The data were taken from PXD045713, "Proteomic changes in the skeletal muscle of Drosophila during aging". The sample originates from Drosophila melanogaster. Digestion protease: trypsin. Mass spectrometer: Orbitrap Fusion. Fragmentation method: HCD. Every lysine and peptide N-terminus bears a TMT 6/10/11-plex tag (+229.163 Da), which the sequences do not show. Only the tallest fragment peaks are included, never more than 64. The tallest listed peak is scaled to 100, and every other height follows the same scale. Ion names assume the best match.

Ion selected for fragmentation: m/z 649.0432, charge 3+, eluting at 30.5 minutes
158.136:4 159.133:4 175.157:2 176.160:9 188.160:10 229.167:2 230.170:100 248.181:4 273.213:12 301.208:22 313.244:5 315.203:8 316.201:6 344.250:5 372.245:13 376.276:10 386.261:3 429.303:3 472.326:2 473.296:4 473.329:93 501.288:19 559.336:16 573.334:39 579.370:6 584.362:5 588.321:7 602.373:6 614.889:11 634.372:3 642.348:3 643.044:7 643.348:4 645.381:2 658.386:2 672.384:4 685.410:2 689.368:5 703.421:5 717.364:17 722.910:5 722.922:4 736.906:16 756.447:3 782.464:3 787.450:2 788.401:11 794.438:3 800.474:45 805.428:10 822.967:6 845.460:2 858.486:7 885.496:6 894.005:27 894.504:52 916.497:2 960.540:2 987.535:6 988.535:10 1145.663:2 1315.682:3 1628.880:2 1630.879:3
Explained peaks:
intact tag	230.170
a1	273.213
b1	301.208
a2	344.250
b2	372.245
y1	376.276
AK internal	429.303
a3	473.296
y2	473.329
b3	501.288
b7++	573.334
y6++	579.370
y3-H2O	584.362
b4	588.321
y3	602.373
y7++	614.889
prec-H2O+++	643.044
SEAK internal	645.381
b9++	672.384
y4-H2O	685.410
a5	689.368
y4	703.421
b5	717.364
y9++	722.922
b10++	736.906
y5-H2O	782.464
y10++	787.450
b6	788.401
y5	800.474
y11++	822.967
b7	1145.663
Match: AAESEAKPTEPK
Assignment confidence: 0.99
Mods: only the fixed ones; Molecular formula: C77[13C]12H148N17[15N]3O27; Error: -3.0 ppm; Bonds covered: 11 of 11; Source protein: Protein ref(2)P (ref(2)P, P14199); Precursor neutral mass: 1944.108 Da